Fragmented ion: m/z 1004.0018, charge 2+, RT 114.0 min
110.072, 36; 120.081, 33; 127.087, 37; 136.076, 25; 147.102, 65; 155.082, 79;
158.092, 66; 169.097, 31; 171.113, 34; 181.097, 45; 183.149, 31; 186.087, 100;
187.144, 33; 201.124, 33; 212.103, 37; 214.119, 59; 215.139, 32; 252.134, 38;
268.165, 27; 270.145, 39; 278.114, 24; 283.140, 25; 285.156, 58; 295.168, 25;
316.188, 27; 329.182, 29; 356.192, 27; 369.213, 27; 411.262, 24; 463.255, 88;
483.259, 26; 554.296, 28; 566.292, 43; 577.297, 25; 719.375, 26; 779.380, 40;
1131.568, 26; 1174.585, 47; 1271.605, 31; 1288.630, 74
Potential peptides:
* GPIQNLDDHLANPTAVNAF 85%
* something else 15%
Modifications: none | Molecular formula: C88H135N25O29 | Monoisotopic mass: 2005.9858 Da | Precursor error: +1.6 ppm | Matched intensity: 44% | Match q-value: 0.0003 | Precursor neutral mass: 2005.989 Da | Peptide ends: one end was not made by the enzyme | Residues whose order the peaks leave open: G1-P2, Q4-A11, P13-A15, V16-F19
Annotation: 110.072 (H immonium), 120.081 (F immonium), 127.087 (a2), 155.082 (b2), 252.134 (PTA-H2O internal), 268.165 (b3), 270.145 (PTA internal), 283.140 (ANP internal), 285.156 (AVN internal), 356.192 (IQN internal), 369.213 (PTAV internal), 483.259 (PTAVN internal), 554.296 (PTAVNA internal), 719.375 (y7), 779.380 (b15^2), 1174.585 (b11), 1271.605 (b12-NH3), 1288.630 (b12)

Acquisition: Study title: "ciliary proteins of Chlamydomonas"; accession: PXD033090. The material is from Chlamydomonas reinhardtii. Experimental condition: strain: 21gr (CC-1690, mt+); genotype: wild type; material: cilia. The peptides come from proteins digested with trypsin. Instrument used: Q Exactive HF. Fragmentation used: HCD.